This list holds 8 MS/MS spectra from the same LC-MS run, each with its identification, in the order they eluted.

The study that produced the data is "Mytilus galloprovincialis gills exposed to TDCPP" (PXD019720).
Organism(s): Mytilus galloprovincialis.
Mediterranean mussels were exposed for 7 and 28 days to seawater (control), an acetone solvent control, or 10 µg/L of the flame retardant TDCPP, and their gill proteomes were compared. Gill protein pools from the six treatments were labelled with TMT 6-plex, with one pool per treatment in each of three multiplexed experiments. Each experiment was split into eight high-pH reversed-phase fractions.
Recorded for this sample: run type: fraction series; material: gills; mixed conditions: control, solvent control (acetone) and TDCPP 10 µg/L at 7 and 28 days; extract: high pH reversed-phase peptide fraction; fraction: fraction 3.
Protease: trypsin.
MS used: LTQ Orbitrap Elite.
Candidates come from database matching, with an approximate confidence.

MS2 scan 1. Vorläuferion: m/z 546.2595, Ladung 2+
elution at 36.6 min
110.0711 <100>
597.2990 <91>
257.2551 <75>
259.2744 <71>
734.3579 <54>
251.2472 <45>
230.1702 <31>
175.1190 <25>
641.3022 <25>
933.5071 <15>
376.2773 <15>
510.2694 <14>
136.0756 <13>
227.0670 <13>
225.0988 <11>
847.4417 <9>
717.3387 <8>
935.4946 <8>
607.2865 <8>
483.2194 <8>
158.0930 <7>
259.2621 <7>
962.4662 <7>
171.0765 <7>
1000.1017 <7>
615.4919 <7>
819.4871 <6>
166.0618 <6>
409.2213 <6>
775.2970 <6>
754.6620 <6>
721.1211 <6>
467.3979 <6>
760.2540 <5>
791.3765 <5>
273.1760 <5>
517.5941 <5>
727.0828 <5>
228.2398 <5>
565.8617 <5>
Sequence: [Acetyl]-SDIHSTAYR
Confidence in the match: near certain
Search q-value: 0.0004; Protein: Uncharacterized protein (MGAL_10B026303, A0A8B6DHB8); Residues: 48-56
Annotated peaks: 110.0711: Imm-H; 136.0756: Imm-Y; 158.0930: y1-NH3; 175.1190: y1; 225.0988: internal-HS; 227.0670: b2-H2O; 409.2213: y3; 510.2694: y4; 597.2990: y5; 734.3579: y6; 847.4417: y7; 962.4662: y8

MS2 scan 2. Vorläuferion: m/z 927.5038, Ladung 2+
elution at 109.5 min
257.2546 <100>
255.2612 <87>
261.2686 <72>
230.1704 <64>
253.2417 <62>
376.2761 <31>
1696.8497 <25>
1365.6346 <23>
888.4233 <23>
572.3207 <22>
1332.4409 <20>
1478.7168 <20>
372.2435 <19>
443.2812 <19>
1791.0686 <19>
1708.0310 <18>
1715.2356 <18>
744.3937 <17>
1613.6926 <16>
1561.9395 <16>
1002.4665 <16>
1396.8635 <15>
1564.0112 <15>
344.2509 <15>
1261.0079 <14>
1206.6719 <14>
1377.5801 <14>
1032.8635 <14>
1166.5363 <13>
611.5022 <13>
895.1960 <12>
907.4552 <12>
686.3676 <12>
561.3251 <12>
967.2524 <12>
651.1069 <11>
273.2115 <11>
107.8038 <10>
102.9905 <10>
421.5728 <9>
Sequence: [TMT6plex]-AAAENSDNYSLIK[TMT6plex]
Confidence in the match: near certain
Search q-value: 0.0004; Protein: Uncharacterized protein (MGAL_10B005902, A0A8B6GYD3); Residues: 599-611
Annotated peaks: 230.1704: tag ion; 273.2115: a1; 344.2509: a2; 372.2435: b2; 376.2761: y1; 443.2812: b3; 572.3207: b4; 686.3676: b5; 888.4233: b7; 1002.4665: b8; 1365.6346: b11; 1478.7168: b12

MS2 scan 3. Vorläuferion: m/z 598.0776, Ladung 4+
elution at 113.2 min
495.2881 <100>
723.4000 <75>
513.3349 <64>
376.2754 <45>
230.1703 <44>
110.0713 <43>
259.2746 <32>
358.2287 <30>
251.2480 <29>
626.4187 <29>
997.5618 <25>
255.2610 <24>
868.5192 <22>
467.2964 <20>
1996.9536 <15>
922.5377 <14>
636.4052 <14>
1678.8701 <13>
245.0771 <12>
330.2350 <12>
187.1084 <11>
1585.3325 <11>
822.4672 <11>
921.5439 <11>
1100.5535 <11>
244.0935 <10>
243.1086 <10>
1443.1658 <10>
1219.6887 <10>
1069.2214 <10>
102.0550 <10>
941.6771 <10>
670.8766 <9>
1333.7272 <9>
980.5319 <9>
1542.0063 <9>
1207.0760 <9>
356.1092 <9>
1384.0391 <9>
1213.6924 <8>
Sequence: [TMT6plex]-QHIDVVQDEVENQLHK[TMT6plex]
Confidence in the match: near certain
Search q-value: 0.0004; Protein: Tektin (MGAL_10B039022, A0A8B6CY60); Residues: 123-138
Annotated peaks: 102.0550: Imm-E; 110.0713: Imm-H; 230.1703: tag ion; 243.1086: internal-NQ; 244.0935: internal-QD; 245.0771: internal-DE; 330.2350: a1; 358.2287: b1; 376.2754: y1; 467.2964: a2; 495.2881: b2; 513.3349: y2; 626.4187: y3; 723.4000: b4; 822.4672: b5; 868.5192: y5; 921.5439: b6; 980.5319: y6-NH3; 997.5618: y6

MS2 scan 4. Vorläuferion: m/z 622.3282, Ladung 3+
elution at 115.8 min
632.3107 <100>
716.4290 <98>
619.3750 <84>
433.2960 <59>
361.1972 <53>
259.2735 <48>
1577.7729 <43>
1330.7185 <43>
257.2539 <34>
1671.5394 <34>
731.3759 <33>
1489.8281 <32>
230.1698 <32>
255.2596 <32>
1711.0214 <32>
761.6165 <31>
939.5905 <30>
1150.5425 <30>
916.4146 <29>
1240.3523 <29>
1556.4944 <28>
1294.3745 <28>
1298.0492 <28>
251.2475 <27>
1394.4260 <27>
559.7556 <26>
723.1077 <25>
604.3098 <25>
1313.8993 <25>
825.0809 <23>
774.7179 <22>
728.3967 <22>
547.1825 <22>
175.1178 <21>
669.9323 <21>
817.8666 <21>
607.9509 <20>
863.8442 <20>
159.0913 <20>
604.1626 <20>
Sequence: [TMT6plex]-SGEEVTTTDPWGK[TMT6plex]
Confidence in the match: very likely
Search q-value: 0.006; Protein: Uncharacterized protein (MGAL_10B067292, A0A8B6BK61); Residues: 69-81
Annotated peaks: 159.0913: Imm-W; 230.1698: tag ion; 433.2960: y2; 604.3098: a4; 619.3750: y3; 632.3107: b4; 716.4290: y4; 731.3759: b5

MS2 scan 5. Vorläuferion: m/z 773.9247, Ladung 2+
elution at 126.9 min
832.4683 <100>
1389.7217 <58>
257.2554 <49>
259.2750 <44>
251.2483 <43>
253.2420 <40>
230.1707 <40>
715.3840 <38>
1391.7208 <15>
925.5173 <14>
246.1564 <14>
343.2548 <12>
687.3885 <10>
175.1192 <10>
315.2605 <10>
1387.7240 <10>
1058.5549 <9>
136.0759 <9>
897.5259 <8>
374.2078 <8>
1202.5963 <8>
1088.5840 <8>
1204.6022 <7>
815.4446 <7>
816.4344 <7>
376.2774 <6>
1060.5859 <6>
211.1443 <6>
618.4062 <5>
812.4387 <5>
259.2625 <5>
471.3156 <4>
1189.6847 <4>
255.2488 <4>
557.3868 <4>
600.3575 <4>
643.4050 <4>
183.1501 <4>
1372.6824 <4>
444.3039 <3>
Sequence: [TMT6plex]-LQEDPLYIGNR
Confidence in the match: near certain
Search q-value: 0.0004; Protein: Malic enzyme (MGAL_10B040490, A0A8B6DP52); Residues: 242-252
Annotated peaks: 136.0759: Imm-Y; 175.1192: y1; 230.1707: tag ion; 315.2605: a1; 343.2548: b1; 374.2078: internal-PLY; 471.3156: b2; 600.3575: b3; 715.3840: b4; 812.4387: b5; 815.4446: y7-NH3; 832.4683: y7; 897.5259: a6; 925.5173: b6; 1060.5859: a7; 1088.5840: b7; 1204.6022: y10
Further peaks fit a co-eluting peptide: [TMT6plex]-QTLDEIEIK[TMT6plex] (2+, m/z 773.96): 376.2774: y1; 618.4062: y3; 687.3885: b4; 816.4344: b5; 1058.5549: b7; 1189.6847: y8

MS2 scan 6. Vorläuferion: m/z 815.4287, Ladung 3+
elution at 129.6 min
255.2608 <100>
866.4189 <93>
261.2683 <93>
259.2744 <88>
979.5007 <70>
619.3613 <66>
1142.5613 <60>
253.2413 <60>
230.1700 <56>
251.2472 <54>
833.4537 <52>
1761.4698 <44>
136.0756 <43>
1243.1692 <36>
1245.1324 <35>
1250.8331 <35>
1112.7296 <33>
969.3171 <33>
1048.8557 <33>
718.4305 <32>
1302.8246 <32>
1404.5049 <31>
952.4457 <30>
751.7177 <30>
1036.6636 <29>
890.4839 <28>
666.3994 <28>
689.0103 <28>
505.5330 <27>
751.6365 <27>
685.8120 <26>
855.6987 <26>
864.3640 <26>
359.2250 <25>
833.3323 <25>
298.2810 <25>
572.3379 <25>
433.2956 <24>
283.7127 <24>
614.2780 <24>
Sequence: [TMT6plex]-HPDADTLYLEQVDVGEGK[TMT6plex]
Confidence in the match: very likely
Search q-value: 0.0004; Protein: Aminoacyl tRNA synthase complex-interacting multifunctional protein 1 (MGAL_10B085889, A0A8B6ECU5); Residues: 79-96
Annotated peaks: 136.0756: Imm-Y; 230.1700: tag ion; 433.2956: y2; 619.3613: y4; 718.4305: y5; 833.4537: y6; 866.4189: b6; 979.5007: b7; 1142.5613: b8

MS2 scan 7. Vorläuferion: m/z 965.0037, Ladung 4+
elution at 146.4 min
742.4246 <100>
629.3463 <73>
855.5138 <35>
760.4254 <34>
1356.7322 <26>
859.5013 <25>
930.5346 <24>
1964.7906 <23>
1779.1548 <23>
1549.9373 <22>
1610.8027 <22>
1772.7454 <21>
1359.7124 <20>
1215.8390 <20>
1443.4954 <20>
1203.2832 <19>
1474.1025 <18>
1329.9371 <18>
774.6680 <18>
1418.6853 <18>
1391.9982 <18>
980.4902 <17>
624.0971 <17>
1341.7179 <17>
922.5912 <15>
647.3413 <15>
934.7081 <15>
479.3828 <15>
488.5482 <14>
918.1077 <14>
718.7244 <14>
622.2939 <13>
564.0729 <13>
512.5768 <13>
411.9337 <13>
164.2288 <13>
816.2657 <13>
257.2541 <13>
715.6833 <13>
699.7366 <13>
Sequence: [TMT6plex]-AEAQIITQNDTEENK[TMT6plex]ENNPSEIAVLSATVNR
Confidence in the match: very likely
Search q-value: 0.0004; Protein: General vesicular transport factor p115 (MGAL_10B080518, A0A8B6BYG9); Residues: 756-786
Annotated peaks: 629.3463: b4; 647.3413: y6; 742.4246: b5; 760.4254: y7; 855.5138: b6; 859.5013: y8; 930.5346: y9; 1356.7322: y13

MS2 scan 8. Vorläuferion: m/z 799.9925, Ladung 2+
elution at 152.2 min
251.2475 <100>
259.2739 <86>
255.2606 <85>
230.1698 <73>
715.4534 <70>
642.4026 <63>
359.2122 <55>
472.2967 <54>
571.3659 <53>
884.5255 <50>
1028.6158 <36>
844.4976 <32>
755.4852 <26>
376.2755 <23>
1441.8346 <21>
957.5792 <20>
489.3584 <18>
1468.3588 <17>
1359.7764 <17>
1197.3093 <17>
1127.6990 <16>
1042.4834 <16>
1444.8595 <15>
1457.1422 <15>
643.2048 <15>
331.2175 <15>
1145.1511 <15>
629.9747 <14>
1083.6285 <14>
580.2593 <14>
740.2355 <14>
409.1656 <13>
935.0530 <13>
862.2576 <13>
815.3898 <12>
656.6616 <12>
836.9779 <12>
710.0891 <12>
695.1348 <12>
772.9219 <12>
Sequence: [TMT6plex]-ELVALEPELK[TMT6plex]
Confidence in the match: near certain
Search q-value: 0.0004; Protein: Dynein heavy chain, axonemal (MGAL_10B071738, A0A8B6E1I1); Residues: 2719-2728
Annotated peaks: 230.1698: tag ion; 331.2175: a1; 359.2122: b1; 376.2755: y1; 472.2967: b2; 489.3584: y2; 571.3659: b3; 642.4026: b4; 715.4534: y4; 755.4852: b5; 844.4976: y5; 884.5255: b6; 957.5792: y6; 1028.6158: y7